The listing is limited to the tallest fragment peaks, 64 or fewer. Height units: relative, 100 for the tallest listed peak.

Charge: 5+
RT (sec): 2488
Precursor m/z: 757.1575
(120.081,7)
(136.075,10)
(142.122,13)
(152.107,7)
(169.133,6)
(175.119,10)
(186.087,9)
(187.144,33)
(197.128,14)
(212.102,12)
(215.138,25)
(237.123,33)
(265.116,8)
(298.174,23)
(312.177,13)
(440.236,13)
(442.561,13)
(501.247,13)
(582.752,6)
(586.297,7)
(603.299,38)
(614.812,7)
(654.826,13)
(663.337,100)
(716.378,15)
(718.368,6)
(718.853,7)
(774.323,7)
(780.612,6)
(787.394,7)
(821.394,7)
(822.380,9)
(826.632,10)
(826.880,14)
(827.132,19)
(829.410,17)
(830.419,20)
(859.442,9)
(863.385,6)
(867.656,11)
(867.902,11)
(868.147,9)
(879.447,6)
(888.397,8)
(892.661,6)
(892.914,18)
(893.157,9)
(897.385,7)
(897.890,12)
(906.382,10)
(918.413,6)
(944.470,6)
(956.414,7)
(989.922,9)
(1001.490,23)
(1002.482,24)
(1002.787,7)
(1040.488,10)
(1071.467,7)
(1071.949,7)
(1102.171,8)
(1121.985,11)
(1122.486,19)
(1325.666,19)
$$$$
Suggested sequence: LTTYGQLSNGDHHFMHDAVFGQPGGLGNNIYQHR
Reliability: high, 90%
Alternative assignments: -
Elemental formula: C166H241N51O50S; Precursor error: -2.5 ppm; Intensity explained: 59%; Backbone bonds with an ion: 13 of 33; Protein: YTH domain-containing family protein 1 (YTHDF1, Q9BYJ9); Position in protein: 86-119; Protein's organism: Homo sapiens; Measured neutral mass: 3780.751 Da
What each peak is:
120.081,imm. F
136.075,imm. Y
175.119,y1
186.087,int GQ
187.144,a2
197.128,b2-H2O
212.102,int PGG
215.138,b2
237.123,int TY-CO
265.116,int TY
298.174,b3-H2O
312.177,y2
440.236,y3
442.561,y12³⁺
501.247,y8²⁺
586.297,y10²⁺
603.299,y4
614.812,y11²⁺
654.826,y12-NH3²⁺
663.337,y12²⁺
716.378,y5
718.853,y13-NH3²⁺
829.410,y15²⁺
830.419,y6
944.470,y7
1001.490,y8
1325.666,y12

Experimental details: The sample was obtained from Homo sapiens. Note that fragmentation was by HCD.